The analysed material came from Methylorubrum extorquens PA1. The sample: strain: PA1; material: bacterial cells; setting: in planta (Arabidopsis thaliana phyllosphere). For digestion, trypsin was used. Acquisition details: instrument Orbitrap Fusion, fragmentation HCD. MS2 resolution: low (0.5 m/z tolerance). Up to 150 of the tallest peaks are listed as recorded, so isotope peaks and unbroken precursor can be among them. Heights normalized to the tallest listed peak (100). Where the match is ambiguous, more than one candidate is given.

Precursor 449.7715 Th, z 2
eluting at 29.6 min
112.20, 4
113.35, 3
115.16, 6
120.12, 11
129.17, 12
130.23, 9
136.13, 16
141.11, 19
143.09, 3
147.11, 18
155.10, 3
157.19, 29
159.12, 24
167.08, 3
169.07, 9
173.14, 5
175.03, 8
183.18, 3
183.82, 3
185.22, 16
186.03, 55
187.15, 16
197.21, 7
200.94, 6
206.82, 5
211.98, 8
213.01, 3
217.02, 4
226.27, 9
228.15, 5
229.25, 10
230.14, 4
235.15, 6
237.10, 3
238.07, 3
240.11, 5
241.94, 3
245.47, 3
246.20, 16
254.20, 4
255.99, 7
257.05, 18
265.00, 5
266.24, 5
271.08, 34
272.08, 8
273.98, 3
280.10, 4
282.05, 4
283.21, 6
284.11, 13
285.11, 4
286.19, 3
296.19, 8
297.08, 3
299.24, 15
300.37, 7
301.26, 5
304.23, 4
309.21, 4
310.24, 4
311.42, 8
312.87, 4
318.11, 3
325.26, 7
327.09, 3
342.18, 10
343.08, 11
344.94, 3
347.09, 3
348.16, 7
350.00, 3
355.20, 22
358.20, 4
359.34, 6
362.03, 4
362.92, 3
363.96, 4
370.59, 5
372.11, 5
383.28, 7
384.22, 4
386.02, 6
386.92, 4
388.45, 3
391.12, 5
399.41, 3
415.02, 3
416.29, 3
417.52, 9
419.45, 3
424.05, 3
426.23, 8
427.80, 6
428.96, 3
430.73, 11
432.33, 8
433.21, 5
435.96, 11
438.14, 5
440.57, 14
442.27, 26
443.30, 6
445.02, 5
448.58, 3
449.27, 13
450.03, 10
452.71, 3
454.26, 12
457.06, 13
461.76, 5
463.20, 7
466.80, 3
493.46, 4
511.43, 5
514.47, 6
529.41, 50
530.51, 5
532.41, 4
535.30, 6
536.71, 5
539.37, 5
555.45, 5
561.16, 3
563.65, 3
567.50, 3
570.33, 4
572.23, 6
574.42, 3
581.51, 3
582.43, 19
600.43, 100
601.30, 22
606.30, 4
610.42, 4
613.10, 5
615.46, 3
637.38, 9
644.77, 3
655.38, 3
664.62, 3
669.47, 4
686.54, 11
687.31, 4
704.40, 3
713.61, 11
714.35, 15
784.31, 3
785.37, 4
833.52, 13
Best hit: GGALASPVVK [0.99]
Mods: none; Elemental formula: C40H71N11O12; Calculated monoisotopic mass: 897.5284 Da; Mass error: +0.1 ppm; Share of listed intensity explained: 31%; Neutral mass: 897.528 Da
Fragment matches: 147.11 (y_1), 246.20 (y_2), 442.27 (y_4), 529.41 (y_5), 600.43 (y_6), 713.61 (y_7), 186.03 (b_3), 299.24 (b_4), 457.06 (b_6), 129.17 (y_1-H2O), 271.08 (a_4), 443.30 (y_4 13C), 530.51 (y_5 13C), 601.30 (y_6 13C)